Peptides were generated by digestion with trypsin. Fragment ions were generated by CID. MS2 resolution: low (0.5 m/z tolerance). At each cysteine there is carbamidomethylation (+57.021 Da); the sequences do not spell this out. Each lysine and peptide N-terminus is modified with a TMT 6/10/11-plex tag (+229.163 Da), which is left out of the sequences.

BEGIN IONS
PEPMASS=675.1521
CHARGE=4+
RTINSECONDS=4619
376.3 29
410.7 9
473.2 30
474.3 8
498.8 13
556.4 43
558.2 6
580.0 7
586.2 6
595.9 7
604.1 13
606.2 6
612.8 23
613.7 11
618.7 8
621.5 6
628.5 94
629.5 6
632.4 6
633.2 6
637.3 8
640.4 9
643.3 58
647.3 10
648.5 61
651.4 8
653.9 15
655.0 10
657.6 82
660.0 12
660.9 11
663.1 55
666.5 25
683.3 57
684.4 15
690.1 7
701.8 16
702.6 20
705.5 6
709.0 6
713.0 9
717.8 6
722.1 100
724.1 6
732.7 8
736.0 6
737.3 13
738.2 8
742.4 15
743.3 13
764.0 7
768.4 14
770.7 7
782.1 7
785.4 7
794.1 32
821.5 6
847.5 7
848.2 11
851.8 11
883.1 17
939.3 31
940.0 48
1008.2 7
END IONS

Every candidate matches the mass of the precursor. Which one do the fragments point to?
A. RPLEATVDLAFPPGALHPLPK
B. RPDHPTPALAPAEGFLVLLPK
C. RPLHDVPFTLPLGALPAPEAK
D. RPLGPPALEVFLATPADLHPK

The answer is A. b and y ions matched to peaks: 22 for A, 8 for B, 7 for C and 7 for D.

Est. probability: 99%
Ion assignments: 376.3 is y1, 410.7 is y5^2, 473.2 is y2, 474.3 is y2+i, 498.8 is b7^2, 556.4 is b8^2, 580.0 is y9^2, 612.8 is b9^2, 628.5 is y10^2, 648.5 is b10^2, 666.5 is y4-NH3 or b17-H2O^3, 683.3 is y4, 684.4 is y4+i, 713.0 is b11-H2O^2, 722.1 is b11^2, 737.3 is y12^2, 768.4 is a5, 794.1 is y13^2, 847.5 is b14^2, 851.8 is y14^2, 883.1 is b15^2, 940.0 is b16^2, 1008.2 is b17^2